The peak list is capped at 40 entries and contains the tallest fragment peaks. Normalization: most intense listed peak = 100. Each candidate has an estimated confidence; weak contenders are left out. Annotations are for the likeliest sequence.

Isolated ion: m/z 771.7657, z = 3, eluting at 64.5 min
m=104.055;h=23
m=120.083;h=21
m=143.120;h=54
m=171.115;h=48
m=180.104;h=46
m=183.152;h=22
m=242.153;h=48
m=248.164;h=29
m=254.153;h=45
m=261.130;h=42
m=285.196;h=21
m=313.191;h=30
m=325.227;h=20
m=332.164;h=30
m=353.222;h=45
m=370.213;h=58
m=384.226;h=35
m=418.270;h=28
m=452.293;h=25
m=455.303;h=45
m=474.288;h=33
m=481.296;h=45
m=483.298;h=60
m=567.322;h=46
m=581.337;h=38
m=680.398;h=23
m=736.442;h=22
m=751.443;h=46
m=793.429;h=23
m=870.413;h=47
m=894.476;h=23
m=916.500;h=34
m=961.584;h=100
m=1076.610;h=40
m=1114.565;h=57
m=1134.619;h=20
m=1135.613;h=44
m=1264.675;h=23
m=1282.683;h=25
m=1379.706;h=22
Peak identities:
immonium M: 104.055
a2: 143.120
b2: 171.115
b3: 242.153
y2: 248.164
internal PGV: 254.153
a4: 285.196
b4: 313.191
internal PGVV: 353.222
b5: 370.213
y4: 418.270
internal PGVVV: 452.293
a6: 455.303
y9(2+): 481.296
b6: 483.298
internal PGVVVD: 567.322
y5: 581.337
b9: 736.442
y7: 751.443
y9: 961.584
y10: 1076.610
y12: 1264.675
y13: 1379.706
Rank 1: AVAAGIPGVVVDGMDPLAVYAVTK
Conf.: very high, 99%
PTMs: none; Formula: C105H173N25O31S; Calculated mass: 2312.2450 Da; Mass error: +13.1 ppm; Bond coverage: 14 of 23; Source protein: Pyruvate dehydrogenase E1 component subunit alpha (pdhA, A0AAW9K911); Protein's organism: Carnobacterium maltaromaticum; Order taken from the database: A1-V2, P7-V9, G13-M14, P16-L17, A18-V19, A21-V22, T23-K24

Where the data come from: The sample: material: bacterial cells; medium: meat simulation medium; time: exponential growth phase. enzyme=trypsin. Acquired on Q Exactive HF-X with HCD.